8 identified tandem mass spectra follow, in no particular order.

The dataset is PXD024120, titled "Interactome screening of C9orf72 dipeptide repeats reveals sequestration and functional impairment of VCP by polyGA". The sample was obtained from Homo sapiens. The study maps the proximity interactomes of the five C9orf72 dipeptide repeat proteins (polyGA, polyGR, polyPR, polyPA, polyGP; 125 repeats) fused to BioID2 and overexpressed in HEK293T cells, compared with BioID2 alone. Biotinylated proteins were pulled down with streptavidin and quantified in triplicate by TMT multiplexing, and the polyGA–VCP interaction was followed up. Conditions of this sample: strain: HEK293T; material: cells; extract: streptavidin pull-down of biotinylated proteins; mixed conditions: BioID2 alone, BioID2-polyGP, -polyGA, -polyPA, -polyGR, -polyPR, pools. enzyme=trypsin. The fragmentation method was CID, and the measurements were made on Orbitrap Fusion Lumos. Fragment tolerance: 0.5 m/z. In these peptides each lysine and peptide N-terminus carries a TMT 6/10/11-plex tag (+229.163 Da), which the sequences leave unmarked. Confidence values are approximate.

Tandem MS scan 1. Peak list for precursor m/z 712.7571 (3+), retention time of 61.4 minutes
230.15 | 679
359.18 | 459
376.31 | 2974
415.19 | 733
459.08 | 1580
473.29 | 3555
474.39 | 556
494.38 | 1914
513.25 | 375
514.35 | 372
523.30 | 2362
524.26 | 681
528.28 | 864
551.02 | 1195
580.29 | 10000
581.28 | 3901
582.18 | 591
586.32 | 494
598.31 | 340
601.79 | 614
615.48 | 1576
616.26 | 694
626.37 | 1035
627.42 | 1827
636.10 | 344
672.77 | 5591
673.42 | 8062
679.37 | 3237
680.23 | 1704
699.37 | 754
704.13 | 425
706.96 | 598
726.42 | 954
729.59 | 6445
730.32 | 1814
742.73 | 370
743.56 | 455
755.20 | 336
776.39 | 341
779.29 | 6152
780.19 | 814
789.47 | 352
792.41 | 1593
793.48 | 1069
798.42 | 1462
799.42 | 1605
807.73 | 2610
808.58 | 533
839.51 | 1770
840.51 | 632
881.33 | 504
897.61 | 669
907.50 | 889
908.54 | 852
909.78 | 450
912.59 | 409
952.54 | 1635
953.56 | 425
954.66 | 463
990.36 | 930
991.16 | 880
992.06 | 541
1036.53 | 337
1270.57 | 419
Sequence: EKAEALEDLVGFK [almost certain, 99%]
Formula: C89[13C]12H165N18[15N]3O28
Explained intensity: 58%
Protein match: Proliferation marker protein Ki-67 (MKI67, P46013)
Neutral mass: 2135.249 Da
Order taken from the database: E1-E4
Peak identities: 376.31 [y1] | 459.08 [b4 2+] | 494.38 [b5 2+] | 523.30 [y2] | 524.26 [y2 iso1] | 551.02 [b6 2+] | 580.29 [y3] | 581.28 [y3 iso1] | 601.79 [y9-H2O 2+] | 615.48 [b7 2+] | 672.77 [b8 2+] | 679.37 [y4] | 680.23 [y4 iso1] | 699.37 [b2-NH3] | 729.59 [b9 2+] | 779.29 [b10 2+] | 792.41 [y5] | 798.42 [b11-H2O 2+] | 807.73 [b11 2+] | 907.50 [y6] | 1036.53 [y7]

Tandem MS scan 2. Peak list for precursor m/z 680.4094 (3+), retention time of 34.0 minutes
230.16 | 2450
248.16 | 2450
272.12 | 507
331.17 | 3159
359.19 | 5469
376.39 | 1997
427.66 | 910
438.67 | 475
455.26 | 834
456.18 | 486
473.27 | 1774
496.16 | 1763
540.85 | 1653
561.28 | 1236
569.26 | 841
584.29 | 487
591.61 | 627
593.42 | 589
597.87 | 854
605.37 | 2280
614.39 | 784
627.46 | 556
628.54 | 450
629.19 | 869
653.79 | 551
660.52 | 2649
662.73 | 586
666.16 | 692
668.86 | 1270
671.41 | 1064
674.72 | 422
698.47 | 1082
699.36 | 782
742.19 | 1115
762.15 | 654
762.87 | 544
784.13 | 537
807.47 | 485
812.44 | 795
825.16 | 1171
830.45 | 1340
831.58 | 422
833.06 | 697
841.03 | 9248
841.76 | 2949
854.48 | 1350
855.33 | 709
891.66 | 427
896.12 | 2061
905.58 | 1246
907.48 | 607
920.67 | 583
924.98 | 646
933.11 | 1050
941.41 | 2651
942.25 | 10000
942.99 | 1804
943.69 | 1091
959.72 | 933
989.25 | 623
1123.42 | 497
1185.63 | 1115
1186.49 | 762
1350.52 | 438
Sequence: EPIERPEEKPK [almost certain, 99%]
Formula: C83[13C]12H158N19[15N]3O26
Explained intensity: 43%
Protein match: Protein PRRC2C (PRRC2C, Q9Y520)
Neutral mass: 2038.206 Da
Order taken from the database: P2-I3, P6-E7
Peak identities: 331.17 [a1] | 359.19 [b1] | 376.39 [y1] | 427.66 [b5 2+] | 455.26 [y2-H2O] | 473.27 [y2] | 540.85 [b7 2+] | 561.28 [y10 3+] | 569.26 [b3] | 584.29 [y6-H2O 2+] | 593.42 [y6 2+] | 605.37 [b8 2+] | 671.41 [y7 2+] | 698.47 [b4] | 830.45 [y3] | 831.58 [y3 iso1] | 841.03 [y10 2+] | 854.48 [b5] | 855.33 [b5 iso1] | 959.72 [y4] | 1185.63 [y6] | 1186.49 [y6 iso1]

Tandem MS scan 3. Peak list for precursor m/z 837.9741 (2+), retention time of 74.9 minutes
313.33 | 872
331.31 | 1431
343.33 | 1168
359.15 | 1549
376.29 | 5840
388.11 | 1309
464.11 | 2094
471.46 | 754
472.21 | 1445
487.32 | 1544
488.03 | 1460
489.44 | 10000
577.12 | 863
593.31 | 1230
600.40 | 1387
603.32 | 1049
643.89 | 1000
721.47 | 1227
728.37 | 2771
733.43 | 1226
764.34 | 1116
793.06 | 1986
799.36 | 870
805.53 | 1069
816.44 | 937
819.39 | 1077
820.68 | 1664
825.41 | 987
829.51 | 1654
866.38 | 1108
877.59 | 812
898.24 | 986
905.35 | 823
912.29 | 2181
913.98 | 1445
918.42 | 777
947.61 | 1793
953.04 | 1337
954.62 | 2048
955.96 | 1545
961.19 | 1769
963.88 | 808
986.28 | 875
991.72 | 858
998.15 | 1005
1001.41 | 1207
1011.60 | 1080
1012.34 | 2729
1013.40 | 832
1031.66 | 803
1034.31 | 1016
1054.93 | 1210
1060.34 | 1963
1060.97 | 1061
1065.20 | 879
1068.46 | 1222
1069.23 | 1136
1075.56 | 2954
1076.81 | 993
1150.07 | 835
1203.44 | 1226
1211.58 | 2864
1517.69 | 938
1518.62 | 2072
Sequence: ELQQLLQEAFAR [almost certain, 99%]
Formula: C72[13C]4H124N19[15N]O22
Explained intensity: 31%
Protein match: Meiosis regulator and mRNA stability factor 1 (MARF1, Q9Y4F3)
Neutral mass: 1673.934 Da
Order taken from the database: A9-R12
Peak identities: 331.31 [a1] | 359.15 [b1] | 376.29 [y3-NH3] | 464.11 [y4] | 472.21 [b2] | 593.31 [y5] | 600.40 [b3] | 721.47 [y6] | 728.37 [b4] | 816.44 [y7-H2O] | 947.61 [y8] | 954.62 [b6] | 1075.56 [y9] | 1203.44 [y10] | 1211.58 [b8]

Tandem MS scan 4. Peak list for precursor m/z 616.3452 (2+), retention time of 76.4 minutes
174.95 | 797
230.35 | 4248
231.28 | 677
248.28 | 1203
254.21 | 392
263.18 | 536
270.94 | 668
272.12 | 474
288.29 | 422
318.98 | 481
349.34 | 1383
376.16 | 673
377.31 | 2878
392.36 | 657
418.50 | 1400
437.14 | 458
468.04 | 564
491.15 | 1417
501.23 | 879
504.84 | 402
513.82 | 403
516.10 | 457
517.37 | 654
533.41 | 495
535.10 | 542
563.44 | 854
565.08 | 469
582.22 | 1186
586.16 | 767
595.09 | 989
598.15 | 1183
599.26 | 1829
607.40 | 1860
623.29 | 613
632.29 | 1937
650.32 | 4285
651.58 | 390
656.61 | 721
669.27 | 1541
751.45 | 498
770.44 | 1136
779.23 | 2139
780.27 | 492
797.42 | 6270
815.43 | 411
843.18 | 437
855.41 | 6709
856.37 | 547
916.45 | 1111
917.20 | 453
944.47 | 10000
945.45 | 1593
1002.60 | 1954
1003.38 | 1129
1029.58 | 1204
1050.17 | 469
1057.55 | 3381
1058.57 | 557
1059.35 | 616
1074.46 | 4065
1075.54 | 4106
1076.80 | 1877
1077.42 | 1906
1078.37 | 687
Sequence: FWSFFLR [almost certain, 99%]
Formula: C61[13C]4H87N12[15N]O11
Explained intensity: 51%
Neutral mass: 1230.676 Da
Order taken from the database: none
Peak identities: 174.95 [y1] | 288.29 [y2] | 349.34 [a1] | 377.31 [b1] | 563.44 [b2] | 582.22 [y4] | 607.40 [prec-H2O 2+] | 632.29 [b3-H2O] | 650.32 [b3] | 669.27 [y5] | 797.42 [b4] | 855.41 [y6] | 856.37 [y6 iso1] | 916.45 [a5] | 944.47 [b5] | 945.45 [b5 iso1] | 1029.58 [a6] | 1057.55 [b6] | 1058.57 [b6 iso1]

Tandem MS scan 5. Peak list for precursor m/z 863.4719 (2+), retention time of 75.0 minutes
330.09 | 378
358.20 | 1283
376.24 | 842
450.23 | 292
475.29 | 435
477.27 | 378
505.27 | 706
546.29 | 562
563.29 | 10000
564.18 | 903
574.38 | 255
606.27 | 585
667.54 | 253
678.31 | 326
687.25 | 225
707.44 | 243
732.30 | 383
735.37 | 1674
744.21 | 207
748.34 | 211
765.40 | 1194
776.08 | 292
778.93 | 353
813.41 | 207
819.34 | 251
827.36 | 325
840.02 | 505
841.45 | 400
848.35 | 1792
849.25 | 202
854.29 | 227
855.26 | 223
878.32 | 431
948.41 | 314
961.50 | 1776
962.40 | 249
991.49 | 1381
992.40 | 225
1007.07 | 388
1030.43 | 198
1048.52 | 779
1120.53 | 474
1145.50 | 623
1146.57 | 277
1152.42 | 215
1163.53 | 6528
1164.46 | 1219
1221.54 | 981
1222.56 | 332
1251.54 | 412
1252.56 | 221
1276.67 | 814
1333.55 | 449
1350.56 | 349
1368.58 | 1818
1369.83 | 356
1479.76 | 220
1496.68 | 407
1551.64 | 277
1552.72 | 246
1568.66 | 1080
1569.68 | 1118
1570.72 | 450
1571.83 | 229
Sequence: QFTELLSDIGFAR [almost certain, 99%]
Formula: C76[13C]4H125N18[15N]O23
Explained intensity: 80%
Protein match: Putative ATP-dependent RNA helicase DHX57 (DHX57, Q6P158)
Neutral mass: 1724.929 Da
Order taken from the database: F11-A12
Peak identities: 330.09 [a1] | 358.20 [b1] | 376.24 [y3-NH3] | 450.23 [y4] | 477.27 [a2] | 505.27 [b2] | 546.29 [y5-NH3] | 563.29 [y5] | 564.18 [y5 iso1] | 606.27 [b3] | 678.31 [y6] | 707.44 [a4] | 735.37 [b4] | 748.34 [y7-NH3] | 765.40 [y7] | 848.35 [b5] | 849.25 [b5 iso1] | 878.32 [y8] | 961.50 [b6] | 962.40 [b6 iso1] | 991.49 [y9] | 992.40 [y9 iso1] | 1030.43 [b7-H2O] | 1048.52 [b7] | 1120.53 [y10] | 1145.50 [b8-H2O] | 1163.53 [b8] | 1164.46 [b8 iso1] | 1221.54 [y11] | 1222.56 [y11 iso1] | 1276.67 [b9] | 1333.55 [b10] | 1350.56 [y12-H2O] | 1368.58 [y12] | 1551.64 [b12] | 1552.72 [b12 iso1]

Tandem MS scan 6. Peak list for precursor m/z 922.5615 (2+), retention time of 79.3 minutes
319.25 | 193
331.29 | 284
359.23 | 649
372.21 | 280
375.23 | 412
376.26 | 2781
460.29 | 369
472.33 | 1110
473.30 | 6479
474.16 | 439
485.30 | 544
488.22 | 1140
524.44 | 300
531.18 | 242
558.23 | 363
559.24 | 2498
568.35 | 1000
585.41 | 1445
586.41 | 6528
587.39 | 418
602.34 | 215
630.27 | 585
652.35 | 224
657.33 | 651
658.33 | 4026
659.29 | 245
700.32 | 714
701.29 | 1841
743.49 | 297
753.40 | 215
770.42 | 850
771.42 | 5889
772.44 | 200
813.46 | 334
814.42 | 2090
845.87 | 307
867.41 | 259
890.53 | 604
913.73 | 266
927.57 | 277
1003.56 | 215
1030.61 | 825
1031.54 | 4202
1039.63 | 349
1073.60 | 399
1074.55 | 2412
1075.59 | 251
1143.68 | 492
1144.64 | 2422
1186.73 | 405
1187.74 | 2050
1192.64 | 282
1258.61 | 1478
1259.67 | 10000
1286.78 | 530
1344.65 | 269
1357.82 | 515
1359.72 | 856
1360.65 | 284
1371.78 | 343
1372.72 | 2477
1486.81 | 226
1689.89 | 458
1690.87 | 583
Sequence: EDILVTLNDLIK [highly likely, 90%]
Formula: C78[13C]8H148N16[15N]2O25
Explained intensity: 33%
Protein match: Cytoskeleton-associated protein 2 (CKAP2, Q8WWK9)
Neutral mass: 1843.108 Da
Order taken from the database: D2-L4, V5-T6, L7-D9
Peak identities: 331.29 [a1] | 376.26 [y1] | 472.33 [y2-NH3] | 473.30 [y6 2+] | 559.24 [a3] | 585.41 [y3-NH3] | 602.34 [y3] | 743.49 [y11 2+] | 771.42 [a5] | 813.46 [y5-H2O] | 814.42 [y5-NH3] | 913.73 [prec-H2O 2+] | 927.57 [y6-NH3] | 1144.64 [y8]

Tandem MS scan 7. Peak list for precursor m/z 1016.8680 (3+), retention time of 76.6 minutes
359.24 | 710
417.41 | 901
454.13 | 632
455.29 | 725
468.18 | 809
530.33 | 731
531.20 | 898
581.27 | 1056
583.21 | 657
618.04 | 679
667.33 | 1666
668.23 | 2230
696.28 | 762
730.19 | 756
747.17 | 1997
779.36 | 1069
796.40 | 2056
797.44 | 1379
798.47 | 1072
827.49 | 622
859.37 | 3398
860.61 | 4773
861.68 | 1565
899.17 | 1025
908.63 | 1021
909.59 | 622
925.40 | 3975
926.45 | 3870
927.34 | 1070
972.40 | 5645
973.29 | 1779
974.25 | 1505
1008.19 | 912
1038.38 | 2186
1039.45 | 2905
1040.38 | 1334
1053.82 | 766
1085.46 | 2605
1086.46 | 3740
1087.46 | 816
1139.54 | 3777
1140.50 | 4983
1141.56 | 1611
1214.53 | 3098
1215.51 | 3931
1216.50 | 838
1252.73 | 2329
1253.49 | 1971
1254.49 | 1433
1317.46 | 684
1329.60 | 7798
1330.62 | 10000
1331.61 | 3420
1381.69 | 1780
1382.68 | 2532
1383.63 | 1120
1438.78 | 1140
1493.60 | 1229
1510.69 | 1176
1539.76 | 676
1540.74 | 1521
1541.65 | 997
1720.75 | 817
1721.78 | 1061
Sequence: ELEEEIIEDPIQELTIEEHLIER [almost certain, 99%]
Formula: C131[13C]4H219N30[15N]O48
Explained intensity: 44%
Protein match: Nucleolar complex protein 3 homolog (NOC3L, Q8WTT2)
Neutral mass: 3047.582 Da
Order taken from the database: L2-E4, P10-I11, L20-R23
Peak identities: 359.24 [b1] | 530.33 [y4] | 583.21 [b3-H2O] | 667.33 [y5] | 730.19 [b4] | 779.36 [y6-NH3] | 796.40 [y6] | 859.37 [b5] | 860.61 [y14 2+] | 899.17 [b13 2+] | 925.40 [y7] | 972.40 [b6] | 973.29 [b6 iso1] | 1038.38 [y8] | 1039.45 [y17 2+] | 1085.46 [b7] | 1139.54 [y9] | 1214.53 [b8] | 1252.73 [y10] | 1329.60 [b9] | 1381.69 [y11] | 1539.76 [b11]

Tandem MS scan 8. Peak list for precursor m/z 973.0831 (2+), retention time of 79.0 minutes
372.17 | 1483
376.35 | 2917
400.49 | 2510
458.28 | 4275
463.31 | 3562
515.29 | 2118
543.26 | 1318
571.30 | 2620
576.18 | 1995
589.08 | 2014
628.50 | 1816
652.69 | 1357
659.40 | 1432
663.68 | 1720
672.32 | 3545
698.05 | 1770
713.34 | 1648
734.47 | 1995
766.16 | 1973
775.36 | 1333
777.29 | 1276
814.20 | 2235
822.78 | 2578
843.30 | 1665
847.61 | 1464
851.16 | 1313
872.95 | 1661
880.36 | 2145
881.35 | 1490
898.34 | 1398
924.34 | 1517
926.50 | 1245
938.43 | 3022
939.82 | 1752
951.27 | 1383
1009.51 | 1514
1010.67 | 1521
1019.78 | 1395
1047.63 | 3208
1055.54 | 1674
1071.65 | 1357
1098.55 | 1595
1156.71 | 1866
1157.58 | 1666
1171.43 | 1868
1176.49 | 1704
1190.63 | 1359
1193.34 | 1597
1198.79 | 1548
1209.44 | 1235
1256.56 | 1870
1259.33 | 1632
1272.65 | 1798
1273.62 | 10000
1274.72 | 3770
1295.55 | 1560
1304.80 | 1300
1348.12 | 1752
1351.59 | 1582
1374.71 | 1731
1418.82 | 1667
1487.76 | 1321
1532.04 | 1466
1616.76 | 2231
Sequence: VEITPESILSALSK [almost certain, 99%]
Formula: C82[13C]8H155N17[15N]2O27
Explained intensity: 45%
Protein match: Regulation of nuclear pre-mRNA domain-containing protein 2 (RPRD2, Q5VT52)
Neutral mass: 1944.152 Da
Order taken from the database: S7-I8, S10-A11
Peak identities: 376.35 [y1] | 458.28 [b2] | 463.31 [y2] | 543.26 [a3] | 571.30 [b3] | 576.18 [y3] | 589.08 [y9 2+] | 672.32 [b4] | 734.47 [y5] | 847.61 [y6] | 880.36 [b6-H2O] | 881.35 [b6-H2O iso1] | 898.34 [b6] | 1047.63 [y8] | 1098.55 [b8] | 1176.49 [y9] | 1273.62 [y10] | 1274.72 [y10 iso1] | 1351.59 [b11-H2O] | 1374.71 [y11] | 1487.76 [y12] | 1616.76 [y13]